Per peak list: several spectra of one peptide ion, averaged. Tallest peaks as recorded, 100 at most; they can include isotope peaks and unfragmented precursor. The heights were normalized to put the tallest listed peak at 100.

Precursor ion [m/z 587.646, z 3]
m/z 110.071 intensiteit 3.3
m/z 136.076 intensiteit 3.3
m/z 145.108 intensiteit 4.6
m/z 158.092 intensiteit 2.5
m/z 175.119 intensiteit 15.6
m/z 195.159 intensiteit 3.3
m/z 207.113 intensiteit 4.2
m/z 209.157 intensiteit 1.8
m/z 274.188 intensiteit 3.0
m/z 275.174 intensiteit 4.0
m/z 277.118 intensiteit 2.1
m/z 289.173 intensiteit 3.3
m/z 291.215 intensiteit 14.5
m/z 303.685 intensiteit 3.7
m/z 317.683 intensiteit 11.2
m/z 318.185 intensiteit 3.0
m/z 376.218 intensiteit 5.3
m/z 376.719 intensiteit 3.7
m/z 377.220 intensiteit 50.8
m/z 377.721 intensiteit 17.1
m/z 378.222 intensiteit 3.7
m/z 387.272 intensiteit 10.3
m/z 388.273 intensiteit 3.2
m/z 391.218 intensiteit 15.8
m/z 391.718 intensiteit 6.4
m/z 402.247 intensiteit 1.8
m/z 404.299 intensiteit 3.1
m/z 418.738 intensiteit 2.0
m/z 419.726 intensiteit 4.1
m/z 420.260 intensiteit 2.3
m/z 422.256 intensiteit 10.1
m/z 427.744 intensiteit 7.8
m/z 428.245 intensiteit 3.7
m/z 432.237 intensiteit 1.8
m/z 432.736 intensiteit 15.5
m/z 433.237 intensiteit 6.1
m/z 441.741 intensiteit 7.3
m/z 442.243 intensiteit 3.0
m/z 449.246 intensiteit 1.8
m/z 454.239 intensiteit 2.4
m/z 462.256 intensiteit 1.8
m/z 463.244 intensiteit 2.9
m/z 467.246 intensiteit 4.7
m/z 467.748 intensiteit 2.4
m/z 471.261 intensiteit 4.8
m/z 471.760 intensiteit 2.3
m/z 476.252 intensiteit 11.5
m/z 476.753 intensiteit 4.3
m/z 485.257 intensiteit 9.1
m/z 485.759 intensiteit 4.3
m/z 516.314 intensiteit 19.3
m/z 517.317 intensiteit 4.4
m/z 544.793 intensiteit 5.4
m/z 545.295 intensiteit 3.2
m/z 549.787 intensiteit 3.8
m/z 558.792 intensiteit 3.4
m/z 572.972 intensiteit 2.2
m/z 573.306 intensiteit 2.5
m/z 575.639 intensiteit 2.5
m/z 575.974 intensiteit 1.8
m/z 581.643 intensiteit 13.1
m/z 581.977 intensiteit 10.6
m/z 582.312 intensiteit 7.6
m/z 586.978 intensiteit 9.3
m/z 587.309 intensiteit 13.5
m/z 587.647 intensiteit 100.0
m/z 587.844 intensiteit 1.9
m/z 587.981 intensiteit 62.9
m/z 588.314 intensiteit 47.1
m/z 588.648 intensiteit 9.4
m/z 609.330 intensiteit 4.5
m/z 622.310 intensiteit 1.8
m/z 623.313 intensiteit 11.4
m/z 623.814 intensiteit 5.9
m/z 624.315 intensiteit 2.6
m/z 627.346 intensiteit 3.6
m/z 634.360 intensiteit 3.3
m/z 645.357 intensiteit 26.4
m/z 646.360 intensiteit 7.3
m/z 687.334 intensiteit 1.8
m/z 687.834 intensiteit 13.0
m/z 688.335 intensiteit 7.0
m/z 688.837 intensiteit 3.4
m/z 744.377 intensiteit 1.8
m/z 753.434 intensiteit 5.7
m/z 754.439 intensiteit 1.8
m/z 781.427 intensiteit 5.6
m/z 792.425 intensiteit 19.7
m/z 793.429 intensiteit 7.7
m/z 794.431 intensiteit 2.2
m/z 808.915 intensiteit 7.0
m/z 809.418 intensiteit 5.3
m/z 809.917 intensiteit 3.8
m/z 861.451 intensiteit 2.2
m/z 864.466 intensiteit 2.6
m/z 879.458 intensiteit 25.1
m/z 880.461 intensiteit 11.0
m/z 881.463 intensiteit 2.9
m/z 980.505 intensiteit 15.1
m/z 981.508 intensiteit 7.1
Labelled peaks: 175.119 (y1), 274.188 (y2), 387.272 (y3), 516.314 (y4), 645.357 (y5), 792.425 (y6), 879.458 (y7), 980.505 (y8), 209.157 (b1++), 289.173 (b2++), 634.360 (b3), 317.683 (b3++), 781.427 (b4), 391.218 (b4++), 441.741 (b5++), 485.257 (b6++), 558.792 (b7++), 623.313 (b8++), 687.834 (b9++), 744.377 (b10++), 158.092 (y1-NH3), 627.346 (y5-H2O), 861.451 (y7-H2O), 864.466 (b5-H2O), 432.736 (b5-H2O++), 476.252 (b6-H2O++), 549.787 (b7-H2O++), 753.434 (a4), 581.643 (prec-H2O+++), 587.647 (prec+++), 277.118 (int. FE), 145.108 (intact tag), 318.185 (b3++ iso1), 388.273 (y3 iso1), 391.718 (b4++ iso1), 433.237 (b5-H2O++ iso1), 442.243 (b5++ iso1), 476.753 (b6-H2O++ iso1), 485.759 (b6++ iso1), 517.317 (y4 iso1), 581.977 (prec-H2O+++ iso1), 582.312 (prec-H2O+++ iso2), 587.981 (prec+++ iso1), 588.314 (prec+++ iso2), 588.648 (prec+++ iso3), 623.814 (b8++ iso1), 624.315 (b8++ iso2), 646.360 (y5 iso1), 688.335 (b9++ iso1), 688.837 (b9++ iso2), 754.439 (a4 iso1), 793.429 (y6 iso1), 794.431 (y6 iso2), 880.461 (y7 iso1), 881.463 (y7 iso2), 981.508 (y8 iso1)
Candidates, best first:
#1 [iTRAQ4plex]-K[iTRAQ4plex]C[Carbamidomethyl]GFTSFEELVR [0.99]
Molecular formula: C73[13C]6H125N19[15N]2O22S
Monoisotopic mass: 1759.9171 Da
Bond coverage: 11 of 11

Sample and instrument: Source species: Plasmodium falciparum. Ion dissociation was performed by HCD.